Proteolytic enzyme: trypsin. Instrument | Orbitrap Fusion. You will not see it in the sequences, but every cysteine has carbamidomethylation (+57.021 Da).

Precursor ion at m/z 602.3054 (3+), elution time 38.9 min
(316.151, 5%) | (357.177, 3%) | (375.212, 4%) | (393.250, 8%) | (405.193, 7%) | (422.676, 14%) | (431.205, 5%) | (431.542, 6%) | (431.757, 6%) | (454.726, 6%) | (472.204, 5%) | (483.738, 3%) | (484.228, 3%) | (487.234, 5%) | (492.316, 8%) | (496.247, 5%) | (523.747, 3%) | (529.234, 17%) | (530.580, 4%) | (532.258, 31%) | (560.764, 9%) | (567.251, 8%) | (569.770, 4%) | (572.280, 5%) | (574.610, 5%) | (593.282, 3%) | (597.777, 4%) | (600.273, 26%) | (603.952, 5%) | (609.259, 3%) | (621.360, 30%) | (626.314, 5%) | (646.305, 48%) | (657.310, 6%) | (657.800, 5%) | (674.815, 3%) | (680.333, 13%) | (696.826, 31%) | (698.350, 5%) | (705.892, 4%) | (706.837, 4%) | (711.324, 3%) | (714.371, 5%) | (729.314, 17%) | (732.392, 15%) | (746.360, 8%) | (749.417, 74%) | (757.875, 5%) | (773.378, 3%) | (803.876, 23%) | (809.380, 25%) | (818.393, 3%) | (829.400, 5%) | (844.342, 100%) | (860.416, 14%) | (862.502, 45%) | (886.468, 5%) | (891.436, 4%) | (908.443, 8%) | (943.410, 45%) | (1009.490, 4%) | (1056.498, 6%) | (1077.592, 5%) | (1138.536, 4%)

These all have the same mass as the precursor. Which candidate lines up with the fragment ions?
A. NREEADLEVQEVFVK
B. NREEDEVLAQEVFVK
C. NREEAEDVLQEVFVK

NREEAEDVLQEVFVK, candidate C. Compare the matched b and y ions: 10 for A, 9 for B and 17 for C.

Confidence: 0.99
Labelled peaks:
393.250,y3
492.316,y4
621.360,y5
749.417,y6
375.212,y6²⁺
862.502,y7
431.757,y7²⁺
529.234,b4
600.273,b5
729.314,b6
844.342,b7
422.676,b7²⁺
943.410,b8
472.204,b8²⁺
1056.498,b9
657.310,b11²⁺
706.837,b12²⁺
732.392,y6-NH3
572.280,a5
357.177,internal QEV